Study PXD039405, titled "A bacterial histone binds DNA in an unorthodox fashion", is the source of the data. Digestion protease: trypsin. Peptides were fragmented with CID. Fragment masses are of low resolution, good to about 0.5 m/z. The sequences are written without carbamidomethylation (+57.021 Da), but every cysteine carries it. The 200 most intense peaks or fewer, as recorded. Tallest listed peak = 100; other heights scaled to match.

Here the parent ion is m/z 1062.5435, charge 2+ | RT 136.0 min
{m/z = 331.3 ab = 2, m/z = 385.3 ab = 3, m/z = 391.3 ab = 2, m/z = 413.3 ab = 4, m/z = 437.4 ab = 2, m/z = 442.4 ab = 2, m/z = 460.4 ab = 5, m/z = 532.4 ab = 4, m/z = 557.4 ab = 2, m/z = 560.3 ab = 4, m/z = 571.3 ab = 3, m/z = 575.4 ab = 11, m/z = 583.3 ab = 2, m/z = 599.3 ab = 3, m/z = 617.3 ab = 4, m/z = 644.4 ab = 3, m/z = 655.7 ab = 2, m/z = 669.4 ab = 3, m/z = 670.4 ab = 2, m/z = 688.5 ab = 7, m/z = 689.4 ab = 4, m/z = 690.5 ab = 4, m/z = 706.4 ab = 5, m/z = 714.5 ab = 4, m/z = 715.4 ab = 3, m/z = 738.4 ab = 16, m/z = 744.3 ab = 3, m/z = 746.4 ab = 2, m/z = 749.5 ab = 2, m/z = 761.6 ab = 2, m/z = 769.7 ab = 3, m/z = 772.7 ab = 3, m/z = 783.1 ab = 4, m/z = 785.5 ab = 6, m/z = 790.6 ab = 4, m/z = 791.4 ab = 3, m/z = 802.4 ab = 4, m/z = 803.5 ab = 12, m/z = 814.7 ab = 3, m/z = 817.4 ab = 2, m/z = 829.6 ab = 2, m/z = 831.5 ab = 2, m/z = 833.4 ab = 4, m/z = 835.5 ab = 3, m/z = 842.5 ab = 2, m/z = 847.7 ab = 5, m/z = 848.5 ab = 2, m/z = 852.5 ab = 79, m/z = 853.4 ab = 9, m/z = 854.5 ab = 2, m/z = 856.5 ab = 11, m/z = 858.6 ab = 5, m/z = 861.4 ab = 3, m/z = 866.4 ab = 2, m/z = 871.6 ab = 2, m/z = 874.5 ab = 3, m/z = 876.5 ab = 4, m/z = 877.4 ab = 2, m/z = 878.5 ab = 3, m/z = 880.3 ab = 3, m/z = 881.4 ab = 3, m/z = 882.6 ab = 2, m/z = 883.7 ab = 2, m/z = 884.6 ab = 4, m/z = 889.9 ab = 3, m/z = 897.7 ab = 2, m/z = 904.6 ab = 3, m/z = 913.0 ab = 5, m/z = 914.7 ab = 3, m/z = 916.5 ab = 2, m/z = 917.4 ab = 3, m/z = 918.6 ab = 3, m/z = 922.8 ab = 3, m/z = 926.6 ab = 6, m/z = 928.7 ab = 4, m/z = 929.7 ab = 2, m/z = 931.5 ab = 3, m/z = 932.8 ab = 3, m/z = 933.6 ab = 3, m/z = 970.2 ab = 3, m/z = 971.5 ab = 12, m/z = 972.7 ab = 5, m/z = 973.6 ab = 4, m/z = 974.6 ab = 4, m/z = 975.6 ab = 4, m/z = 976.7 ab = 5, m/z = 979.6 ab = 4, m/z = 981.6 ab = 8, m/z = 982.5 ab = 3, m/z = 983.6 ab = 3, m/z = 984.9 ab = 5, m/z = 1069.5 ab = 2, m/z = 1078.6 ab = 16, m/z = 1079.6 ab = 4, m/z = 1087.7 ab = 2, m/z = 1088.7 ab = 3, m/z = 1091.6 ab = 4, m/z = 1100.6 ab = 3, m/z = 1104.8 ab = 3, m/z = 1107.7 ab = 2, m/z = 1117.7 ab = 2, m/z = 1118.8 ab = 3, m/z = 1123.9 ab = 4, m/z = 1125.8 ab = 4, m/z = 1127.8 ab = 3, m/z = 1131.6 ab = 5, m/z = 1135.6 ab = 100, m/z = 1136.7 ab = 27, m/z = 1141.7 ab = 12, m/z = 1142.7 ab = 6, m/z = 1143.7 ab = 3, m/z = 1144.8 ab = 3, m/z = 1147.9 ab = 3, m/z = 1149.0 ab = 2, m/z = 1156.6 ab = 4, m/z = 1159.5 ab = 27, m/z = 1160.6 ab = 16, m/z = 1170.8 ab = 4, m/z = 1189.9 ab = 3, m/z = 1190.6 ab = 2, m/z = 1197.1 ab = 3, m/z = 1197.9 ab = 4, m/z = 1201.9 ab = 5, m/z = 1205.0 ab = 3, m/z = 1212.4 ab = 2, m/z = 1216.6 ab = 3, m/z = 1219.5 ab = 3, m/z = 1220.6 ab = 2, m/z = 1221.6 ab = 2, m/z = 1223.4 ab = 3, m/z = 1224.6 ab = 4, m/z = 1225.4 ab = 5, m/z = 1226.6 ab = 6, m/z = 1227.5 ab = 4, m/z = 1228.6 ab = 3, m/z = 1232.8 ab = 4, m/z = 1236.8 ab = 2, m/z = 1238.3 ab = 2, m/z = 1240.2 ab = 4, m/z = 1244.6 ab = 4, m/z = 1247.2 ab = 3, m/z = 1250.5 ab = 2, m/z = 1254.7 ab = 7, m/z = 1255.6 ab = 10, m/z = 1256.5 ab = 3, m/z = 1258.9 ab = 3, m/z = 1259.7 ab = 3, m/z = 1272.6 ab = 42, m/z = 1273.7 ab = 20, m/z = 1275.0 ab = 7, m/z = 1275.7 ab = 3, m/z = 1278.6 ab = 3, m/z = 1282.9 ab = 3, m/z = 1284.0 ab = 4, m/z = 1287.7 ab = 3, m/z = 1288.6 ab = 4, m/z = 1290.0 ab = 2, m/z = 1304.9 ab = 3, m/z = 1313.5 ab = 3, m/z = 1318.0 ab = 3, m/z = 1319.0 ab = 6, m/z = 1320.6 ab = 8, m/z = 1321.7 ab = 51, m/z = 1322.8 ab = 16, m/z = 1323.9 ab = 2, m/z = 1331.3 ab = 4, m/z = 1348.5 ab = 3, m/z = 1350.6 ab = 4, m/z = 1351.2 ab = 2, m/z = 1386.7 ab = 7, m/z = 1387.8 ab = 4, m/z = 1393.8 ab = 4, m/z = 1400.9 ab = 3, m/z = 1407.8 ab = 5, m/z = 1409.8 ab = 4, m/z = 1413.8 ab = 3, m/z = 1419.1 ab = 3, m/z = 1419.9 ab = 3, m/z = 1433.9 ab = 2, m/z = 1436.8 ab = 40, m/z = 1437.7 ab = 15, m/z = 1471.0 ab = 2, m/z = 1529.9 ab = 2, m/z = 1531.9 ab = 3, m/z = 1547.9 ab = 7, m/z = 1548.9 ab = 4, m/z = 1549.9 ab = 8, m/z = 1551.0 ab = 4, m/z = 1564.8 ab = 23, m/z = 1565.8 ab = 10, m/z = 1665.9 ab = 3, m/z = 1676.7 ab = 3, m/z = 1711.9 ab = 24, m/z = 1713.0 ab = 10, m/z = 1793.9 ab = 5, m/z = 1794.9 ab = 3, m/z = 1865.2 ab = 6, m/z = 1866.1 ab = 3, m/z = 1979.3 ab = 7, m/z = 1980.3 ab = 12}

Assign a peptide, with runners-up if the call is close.
* ADLIFQDWGLINYDEALK | firm, 99%

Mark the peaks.
331.3: y3; 385.3: a4; 413.3: b4; 460.4: y4; 532.4: a5; 557.4: y5-H2O; 560.3: b5; 575.4: y5; 688.5: b6; 738.4: y6; 785.5: b7-H2O; 803.5: b7; 852.5: y7; 853.4: y7 M+1; 856.5: y14(2+); 971.5: b8-H2O; 972.7: b8-H2O M+1; 1078.6: y9; 1079.6: y9 M+1; 1135.6: y10; 1136.7: y10 M+1; 1141.7: b10-H2O; 1159.5: b10; 1160.6: b10 M+1; 1254.7: b11-H2O; 1255.6: b11-NH3; 1256.5: b11-NH3 M+1; 1272.6: b11; 1273.7: b11 M+1; 1321.7: y11; 1322.8: y11 M+1; 1386.7: b12; 1387.8: b12 M+1; 1436.8: y12; 1437.7: y12 M+1; 1531.9: b13-H2O; 1549.9: b13; 1551.0: b13 M+1; 1564.8: y13; 1565.8: y13 M+1; 1711.9: y14; 1713.0: y14 M+1; 1793.9: b15; 1794.9: b15 M+1

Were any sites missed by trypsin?
No site was missed.

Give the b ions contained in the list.
b4, b5, b6, b7, b10, b11, b12, b13 and b15.

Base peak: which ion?
m/z 1135.6 is identified as y10, representing the last 10 residues (GLINYDEALK), charge 1+.

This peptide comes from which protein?
Octanoyltransferase (lipB, Q6MPS6, Bdellovibrio bacteriovorus), residues 2 to 19.